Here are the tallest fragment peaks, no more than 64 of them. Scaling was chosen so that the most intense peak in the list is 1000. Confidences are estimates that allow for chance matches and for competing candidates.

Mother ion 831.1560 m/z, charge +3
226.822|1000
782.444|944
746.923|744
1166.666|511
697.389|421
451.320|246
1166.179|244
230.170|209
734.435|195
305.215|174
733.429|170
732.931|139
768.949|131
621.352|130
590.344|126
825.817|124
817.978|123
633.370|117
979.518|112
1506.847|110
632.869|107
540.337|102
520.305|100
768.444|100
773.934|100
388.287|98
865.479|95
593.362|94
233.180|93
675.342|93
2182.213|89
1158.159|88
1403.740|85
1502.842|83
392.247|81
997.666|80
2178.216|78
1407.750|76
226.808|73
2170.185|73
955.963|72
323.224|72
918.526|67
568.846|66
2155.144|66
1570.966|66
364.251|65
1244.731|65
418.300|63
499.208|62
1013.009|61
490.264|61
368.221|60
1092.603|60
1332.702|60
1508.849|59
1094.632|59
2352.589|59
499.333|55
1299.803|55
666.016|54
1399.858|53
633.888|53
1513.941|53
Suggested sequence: (tmtpro)-SGATIMGGLTLGMNK(tmtpro)K(tmtpro)
P(correct): 90%
Competing matches: none
Mass error: -0.9 ppm
Bond coverage: 10 of 15
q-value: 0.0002
Source protein: Undecaprenyl-diphosphatase (uppP, P60936)
Taxon: Bdellovibrio bacteriovorus
Observed mass: 2490.446 Da
Residues whose order the peaks leave open: G2-A3, T10-L11, G12-M13, N14-K15
Assigned peaks: 305.215 (tag ion); 364.251 (a1); 392.247 (b1); 451.320 (y1); 499.333 (y3(2+)); 520.305 (b3); 593.362 (y5(2+)); 621.352 (b4); 734.435 (b5); 865.479 (b6); 979.518 (b8); 997.666 (y3); 1092.603 (b9); 1399.858 (y7)

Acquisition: Biological source: Bdellovibrio bacteriovorus HD100. The protein sample was treated with trypsin for digestion. The mass spectrometer was Orbitrap Fusion Lumos.